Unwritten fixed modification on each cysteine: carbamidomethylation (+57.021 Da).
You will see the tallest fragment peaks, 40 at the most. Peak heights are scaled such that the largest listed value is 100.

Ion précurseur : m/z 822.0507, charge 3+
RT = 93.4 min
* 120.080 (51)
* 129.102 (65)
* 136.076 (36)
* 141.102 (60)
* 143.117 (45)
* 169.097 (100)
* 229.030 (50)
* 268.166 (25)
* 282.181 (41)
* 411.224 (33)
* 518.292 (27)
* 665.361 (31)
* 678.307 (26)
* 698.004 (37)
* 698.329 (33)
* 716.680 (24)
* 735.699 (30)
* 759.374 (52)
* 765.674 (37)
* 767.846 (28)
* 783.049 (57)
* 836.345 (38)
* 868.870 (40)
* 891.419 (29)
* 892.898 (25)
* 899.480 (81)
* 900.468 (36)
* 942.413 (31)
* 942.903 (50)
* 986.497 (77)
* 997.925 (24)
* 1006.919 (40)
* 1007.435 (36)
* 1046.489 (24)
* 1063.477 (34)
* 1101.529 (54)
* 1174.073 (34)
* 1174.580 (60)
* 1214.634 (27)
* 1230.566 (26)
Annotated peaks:
518.29,y4
665.36,y5
899.48,y7
986.50,y8
1101.53,y9
1214.63,y10
767.85,y12²⁺
868.87,y14²⁺
942.41,y15²⁺
1006.92,y16²⁺
1063.48,y17²⁺
268.17,b3
997.93,y16-H2O²⁺
143.12,a2
282.18,int. LPA
411.22,int. PALE
120.08,Imm-F
Assignment: GLPALEFSDCCLDSPHFRETL
Assignment confidence: 0.99
PTMs: only the fixed ones | Molecular formula: C107H162N28O35S2 | Theoretical neutral mass: 2463.1199 Da | Precursor error: +4.2 ppm | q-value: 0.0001 | Source protein: Rho GTPase-activating protein 26 (ARHGAP26, Q9UNA1) | Residues: 2-22 | Protein's organism: Homo sapiens

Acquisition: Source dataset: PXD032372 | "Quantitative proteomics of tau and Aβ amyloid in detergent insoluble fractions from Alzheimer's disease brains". Source organism: Homo sapiens. Experimental condition: material: frontal cortex; clinical group: Alzheimer's disease. The protein sample was treated with Lys-N for digestion. Acquisition details: instrument Orbitrap Eclipse, fragmentation HCD.